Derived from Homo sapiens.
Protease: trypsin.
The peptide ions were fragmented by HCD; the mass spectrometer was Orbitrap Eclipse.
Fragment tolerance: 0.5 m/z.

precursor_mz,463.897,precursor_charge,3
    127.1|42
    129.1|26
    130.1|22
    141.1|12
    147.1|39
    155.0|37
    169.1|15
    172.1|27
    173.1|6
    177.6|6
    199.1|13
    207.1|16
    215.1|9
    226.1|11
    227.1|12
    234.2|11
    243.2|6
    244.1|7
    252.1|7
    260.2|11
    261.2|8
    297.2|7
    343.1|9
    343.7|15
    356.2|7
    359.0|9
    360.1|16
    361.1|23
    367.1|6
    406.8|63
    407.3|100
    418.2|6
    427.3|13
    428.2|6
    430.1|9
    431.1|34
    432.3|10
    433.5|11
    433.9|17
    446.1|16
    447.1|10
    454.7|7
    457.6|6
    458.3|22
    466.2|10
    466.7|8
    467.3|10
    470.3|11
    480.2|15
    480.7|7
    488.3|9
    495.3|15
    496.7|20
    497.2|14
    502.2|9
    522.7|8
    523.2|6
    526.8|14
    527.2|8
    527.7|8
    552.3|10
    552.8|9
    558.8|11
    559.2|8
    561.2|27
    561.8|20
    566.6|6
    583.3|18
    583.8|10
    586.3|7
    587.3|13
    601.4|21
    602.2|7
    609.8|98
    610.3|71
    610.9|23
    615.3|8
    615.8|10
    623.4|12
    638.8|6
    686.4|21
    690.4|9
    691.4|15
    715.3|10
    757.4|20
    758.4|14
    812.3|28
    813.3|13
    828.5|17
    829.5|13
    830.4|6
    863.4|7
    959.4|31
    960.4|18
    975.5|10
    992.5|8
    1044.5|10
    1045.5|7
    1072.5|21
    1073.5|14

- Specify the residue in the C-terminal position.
  K, lysine.

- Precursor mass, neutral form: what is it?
  The expression (m/z − 1.00728) × 3 evaluates to 1388.669 Da.

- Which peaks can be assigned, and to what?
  {"129.1": "y1-H2O", "147.1": "y1", "155.0": "b2-NH3", "172.1": "b2", "243.2": "y2-NH3", "252.1": "b3-NH3", "260.2": "y2", "407.3": "y3", "458.3": "precursor-H2O^3", "496.7": "y8^2", "527.2": "b5", "561.2": "y9^2", "609.8": "y10^2", "863.4": "y7", "992.5": "y8"}

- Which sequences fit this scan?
  GNPEEARNDFLK
ID confidence: 99%

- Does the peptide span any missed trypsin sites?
  Missed sites: 1, after R7.

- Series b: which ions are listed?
  b2 and b5.